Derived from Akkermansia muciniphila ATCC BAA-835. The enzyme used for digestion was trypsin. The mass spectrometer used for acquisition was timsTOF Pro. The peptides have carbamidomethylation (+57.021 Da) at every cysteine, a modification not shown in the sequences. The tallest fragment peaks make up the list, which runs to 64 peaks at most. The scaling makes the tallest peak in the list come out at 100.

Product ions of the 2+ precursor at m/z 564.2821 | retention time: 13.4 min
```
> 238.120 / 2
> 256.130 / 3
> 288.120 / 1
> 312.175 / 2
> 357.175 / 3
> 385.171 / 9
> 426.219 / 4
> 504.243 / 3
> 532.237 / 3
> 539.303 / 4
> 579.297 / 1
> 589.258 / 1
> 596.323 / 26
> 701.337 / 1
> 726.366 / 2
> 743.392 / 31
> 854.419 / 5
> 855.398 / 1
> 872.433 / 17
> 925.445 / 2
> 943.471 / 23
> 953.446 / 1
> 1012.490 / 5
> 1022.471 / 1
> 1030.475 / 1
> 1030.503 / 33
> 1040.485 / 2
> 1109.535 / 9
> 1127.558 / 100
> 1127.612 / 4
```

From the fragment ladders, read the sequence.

Precursor at m/z 564.2821 and 2+, hence neutral mass 1126.550 Da.

Here is the y series, read from the C-terminus and starting from water plus a proton (19.018):
y2 312.175: +293.157 = a gap, perhaps H + R
y3 426.219: +114.044 = N
y4 539.303: +113.084 = L/I
y5 596.323: +57.020 = G
y6 743.392: +147.069 = F
y7 872.433: +129.041 = E
y8 943.471: +71.038 = A
y9 1030.503: +87.032 = S
Mass difference, last y ion to MH+: 97.05 = P

For the b series, read from the N-terminus and start from a proton (1.007):
b ion 256.130: +255.123 = an unresolved gap
b ion 385.171: +129.041 = E
b ion 532.237: +147.066 = F
b ion 589.258: +57.021 = G
b ion 953.446: +364.188 = an unresolved gap
End of the b ladder to MH+ - H2O: 156.10 = R

b 953.446 plus y 312.175 differs from the neutral mass plus two protons by 137.06 = H

matched_peptide = PSAEFGLNHR; calculated_mass = 1126.552 Da. Caveat: nothing in these steps tells L from I.

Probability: 99%
Peak annotations: 312.175 y2 | 426.219 y3 | 539.303 y4 | 596.323 y5 | 743.392 y6 | 872.433 y7 | 943.471 y8 | 1030.503 y9 | 256.130 b3 | 385.171 b4 | 532.237 b5 | 589.258 b6 | 953.446 b9 | 579.297 y5-NH3 | 726.366 y6-NH3 | 854.419 y7-H2O | 1012.490 y9-H2O | 238.120 b3-H2O | 357.175 a4 | 504.243 a5 | 925.445 a9 | 1127.558 p | 288.120 int(SAE)